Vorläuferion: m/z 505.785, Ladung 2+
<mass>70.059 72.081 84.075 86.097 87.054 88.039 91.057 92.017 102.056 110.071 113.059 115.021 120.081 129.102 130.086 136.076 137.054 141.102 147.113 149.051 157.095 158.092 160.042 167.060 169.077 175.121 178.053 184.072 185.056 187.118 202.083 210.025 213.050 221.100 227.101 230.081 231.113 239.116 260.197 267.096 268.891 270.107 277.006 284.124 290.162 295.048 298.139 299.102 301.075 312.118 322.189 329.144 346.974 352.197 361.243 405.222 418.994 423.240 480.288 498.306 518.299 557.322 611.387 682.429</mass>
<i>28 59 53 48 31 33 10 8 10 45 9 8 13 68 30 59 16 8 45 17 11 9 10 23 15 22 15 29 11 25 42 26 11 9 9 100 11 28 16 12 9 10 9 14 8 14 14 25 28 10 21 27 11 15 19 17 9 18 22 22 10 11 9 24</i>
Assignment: NDVAIHTLK (99%)
Formula: C44H75N13O14; Calculated mass: 1009.5556 Da; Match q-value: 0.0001; From protein: T-cell immunomodulatory protein (Itfg1, Q99KW9); Protein positions: 420-428; Organism: Mus musculus; Measured neutral mass: 1009.555 Da; Order not fixed by the main ion series: N1-D2
What each peak is: 72.08 imm(V), 86.10 imm(L/I), 87.05 a1+, 88.04 imm(D), 110.07 imm(H), 129.10 y1-H2O+, 130.09 y1-NH3+, 147.11 y1+, 202.08 a2+, 213.05 b2-NH3+, 230.08 b2+, 260.20 y2+, 312.12 b3-NH3+, 322.19 internal AIH, 329.14 b3+, 352.20 internal IHT, 361.24 y3+, 480.29 y4-H2O+, 498.31 y4+, 611.39 y5+, 682.43 y6+

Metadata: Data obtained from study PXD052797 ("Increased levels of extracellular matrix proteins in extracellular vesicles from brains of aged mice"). The sample material stems from Mus musculus. Sample details: strain: C57BL/6J; material: brain extracellular vesicles. Digested with trypsin. Measured on Q Exactive HF.